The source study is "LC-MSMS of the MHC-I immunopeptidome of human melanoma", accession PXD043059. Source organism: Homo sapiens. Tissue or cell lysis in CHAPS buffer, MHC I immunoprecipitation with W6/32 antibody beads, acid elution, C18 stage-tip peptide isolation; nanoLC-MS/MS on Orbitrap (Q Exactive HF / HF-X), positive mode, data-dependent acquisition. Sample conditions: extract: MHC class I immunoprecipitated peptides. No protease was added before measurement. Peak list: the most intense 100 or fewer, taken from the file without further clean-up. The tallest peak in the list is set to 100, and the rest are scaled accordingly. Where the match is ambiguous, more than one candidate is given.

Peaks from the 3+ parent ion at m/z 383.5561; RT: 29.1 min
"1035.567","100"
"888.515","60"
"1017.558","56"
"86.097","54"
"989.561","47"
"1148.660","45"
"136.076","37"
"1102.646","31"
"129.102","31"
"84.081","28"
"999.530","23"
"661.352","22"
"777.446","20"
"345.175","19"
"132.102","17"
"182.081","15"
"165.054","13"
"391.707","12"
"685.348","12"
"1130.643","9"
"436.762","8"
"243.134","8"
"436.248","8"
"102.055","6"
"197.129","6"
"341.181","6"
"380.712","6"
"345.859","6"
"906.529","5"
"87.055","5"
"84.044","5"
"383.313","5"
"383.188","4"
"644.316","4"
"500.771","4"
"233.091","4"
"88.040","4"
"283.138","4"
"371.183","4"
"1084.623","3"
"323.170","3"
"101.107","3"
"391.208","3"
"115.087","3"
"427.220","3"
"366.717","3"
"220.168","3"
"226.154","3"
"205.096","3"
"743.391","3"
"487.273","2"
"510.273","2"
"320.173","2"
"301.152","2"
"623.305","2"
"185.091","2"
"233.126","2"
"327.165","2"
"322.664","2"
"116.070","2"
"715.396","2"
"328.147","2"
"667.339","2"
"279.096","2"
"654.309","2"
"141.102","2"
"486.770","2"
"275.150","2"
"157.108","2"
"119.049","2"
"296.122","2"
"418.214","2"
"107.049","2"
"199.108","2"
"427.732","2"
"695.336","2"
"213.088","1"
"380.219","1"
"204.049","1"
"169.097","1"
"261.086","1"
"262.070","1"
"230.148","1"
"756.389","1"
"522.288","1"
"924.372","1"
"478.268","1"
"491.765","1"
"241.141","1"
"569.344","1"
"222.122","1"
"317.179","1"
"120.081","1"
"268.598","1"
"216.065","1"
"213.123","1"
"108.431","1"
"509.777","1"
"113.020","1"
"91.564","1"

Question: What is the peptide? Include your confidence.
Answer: RYANRVKEL, 99%

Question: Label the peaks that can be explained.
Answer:
immonium E-H2O 84.044
immonium K-NH3 84.081
immonium L/I 86.097
immonium N 87.055
immonium K 101.107
immonium E 102.055
y1 132.102
immonium Y 136.076
y2-H2O 243.134
b2 320.173
b5-NH3^2 322.664
b6^2 380.712
b3 391.208
b7-NH3^2 436.248
b8-NH3^2 500.771
b5 661.352
b6-NH3 743.391
b7 888.515
a8 989.561
b8 1017.558

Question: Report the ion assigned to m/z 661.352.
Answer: The peak at m/z 661.352 comes from b5, that is, the first 5 residues (RYANR), charge 1+.

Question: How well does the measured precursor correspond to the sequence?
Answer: Calc. m/z 383.5560, error +0.2 ppm.

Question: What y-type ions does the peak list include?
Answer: y1.

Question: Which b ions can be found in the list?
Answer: b2, b3, b5, b6, b7 and b8.